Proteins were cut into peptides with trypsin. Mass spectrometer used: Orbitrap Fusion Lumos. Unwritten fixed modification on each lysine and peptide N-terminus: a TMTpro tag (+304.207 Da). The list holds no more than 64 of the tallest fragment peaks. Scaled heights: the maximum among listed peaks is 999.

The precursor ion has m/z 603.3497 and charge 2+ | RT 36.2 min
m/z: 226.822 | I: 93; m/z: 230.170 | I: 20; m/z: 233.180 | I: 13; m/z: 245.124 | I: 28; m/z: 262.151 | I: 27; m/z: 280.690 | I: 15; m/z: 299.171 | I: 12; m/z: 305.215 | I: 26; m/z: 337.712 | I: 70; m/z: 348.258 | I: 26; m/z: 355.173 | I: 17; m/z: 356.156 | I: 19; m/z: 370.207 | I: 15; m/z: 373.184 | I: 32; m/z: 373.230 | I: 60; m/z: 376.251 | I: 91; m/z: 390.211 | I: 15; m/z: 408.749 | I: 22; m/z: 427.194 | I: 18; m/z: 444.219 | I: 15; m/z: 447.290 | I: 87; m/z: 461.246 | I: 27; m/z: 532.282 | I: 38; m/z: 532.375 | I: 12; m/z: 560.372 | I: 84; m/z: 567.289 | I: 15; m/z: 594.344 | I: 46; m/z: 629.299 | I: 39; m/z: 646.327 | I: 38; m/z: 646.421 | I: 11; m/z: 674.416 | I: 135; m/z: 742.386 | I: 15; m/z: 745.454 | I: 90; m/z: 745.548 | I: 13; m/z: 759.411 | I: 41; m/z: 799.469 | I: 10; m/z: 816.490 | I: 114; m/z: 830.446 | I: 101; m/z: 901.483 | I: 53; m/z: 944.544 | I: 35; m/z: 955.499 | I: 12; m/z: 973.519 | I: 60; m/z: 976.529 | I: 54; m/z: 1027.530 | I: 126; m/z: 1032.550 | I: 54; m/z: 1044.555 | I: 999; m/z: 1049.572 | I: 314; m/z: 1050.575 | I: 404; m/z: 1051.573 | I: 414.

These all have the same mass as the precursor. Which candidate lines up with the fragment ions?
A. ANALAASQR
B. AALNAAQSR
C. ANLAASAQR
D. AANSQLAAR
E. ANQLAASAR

Option B, AALNAAQSR.

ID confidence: confident
Annotation: 245.124 y2-NH3 | 262.151 y2 | 299.171 internal ALN | 305.215 tag ion | 348.258 a1 | 370.207 internal ALNA | 373.184 y3-NH3 | 376.251 b1 | 390.211 y3 | 444.219 y4-NH3 | 447.290 b2 | 461.246 y4 | 532.282 y5 | 532.375 a3 | 560.372 b3 | 594.344 precursor-H2O^2+ | 629.299 y6-NH3 | 646.327 y6 | 646.421 a4 | 674.416 b4 | 742.386 y7-NH3 | 745.454 b5 | 759.411 y7 | 799.469 b6-NH3 | 816.490 b6 | 830.446 y8 | 944.544 b7